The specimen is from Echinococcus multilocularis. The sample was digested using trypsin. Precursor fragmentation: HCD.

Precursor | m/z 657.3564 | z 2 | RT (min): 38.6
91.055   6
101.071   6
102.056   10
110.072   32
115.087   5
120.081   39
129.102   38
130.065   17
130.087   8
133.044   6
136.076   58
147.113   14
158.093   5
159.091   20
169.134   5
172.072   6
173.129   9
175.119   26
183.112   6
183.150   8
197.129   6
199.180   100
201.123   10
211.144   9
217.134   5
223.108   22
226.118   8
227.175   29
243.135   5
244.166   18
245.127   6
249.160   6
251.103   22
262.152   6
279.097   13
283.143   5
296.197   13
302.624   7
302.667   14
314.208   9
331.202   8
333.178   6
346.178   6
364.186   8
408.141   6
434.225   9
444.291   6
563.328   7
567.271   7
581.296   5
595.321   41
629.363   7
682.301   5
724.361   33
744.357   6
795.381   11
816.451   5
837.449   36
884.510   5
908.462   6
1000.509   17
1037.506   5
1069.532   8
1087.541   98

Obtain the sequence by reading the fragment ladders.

The precursor has m/z 657.3564 and charge 2+, which gives a neutral mass of 1312.698 Da.

The y series is read from the C-terminus and starts from water plus a proton (19.018):
y1 175.119: +156.101 = R
y2 262.152: +87.033 = S
y(n) 595.321: +333.169 = residues left unassigned
y(n) 724.361: +129.040 = E
y(n) 837.449: +113.088 = L/I
y(n) 1000.509: +163.060 = Y
y(n) 1087.541: +87.032 = S
Mass difference, last y ion to MH+: 226.16 = perhaps L/I + L/I

Take a proton (1.007) as the start and read the b series from the N-terminus:
b2 227.175: +226.168 = perhaps L/I + L/I
b3 314.208: +87.033 = S

Combined: [226.168 Da]SYLE[333.169 Da]SR. These steps give only the mass of each gap. Mass does not tell L from I, so L stands for either.

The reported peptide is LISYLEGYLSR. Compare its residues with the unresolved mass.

Gap 226.168 -> LI (226.168)
Gap 333.169 -> GYL (333.169)
Total: 1312.703 Da calculated, 1312.698 Da from the precursor.

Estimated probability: 99%
Ion assignments:
  199.18 a2
  1087.54 y9
  136.08 Imm-Y
  595.32 y5
  837.45 y7
  724.36 y6
  227.18 b2
  175.12 y1
  251.10 int. SY
  223.11 int. SY-28
  1000.51 y8
  296.20 b3-18
  201.12 int. IS
  102.06 Imm-E
  314.21 b3
  173.13 int. IS-28
  364.19 int. ISY
  1069.53 y9-18
  183.11 int. IS-18
  346.18 int. ISY-18
  245.13 y2-17
  262.15 y2
  243.14 int. LE
  158.09 y1-17
Probable co-eluting peptide: YDELLDNFMR, charge 2, m/z 658.30; its peaks: b2 279.10, b3 408.14, y4 567.27, y5 682.30, y6 795.38, y7 908.46, y8 1037.51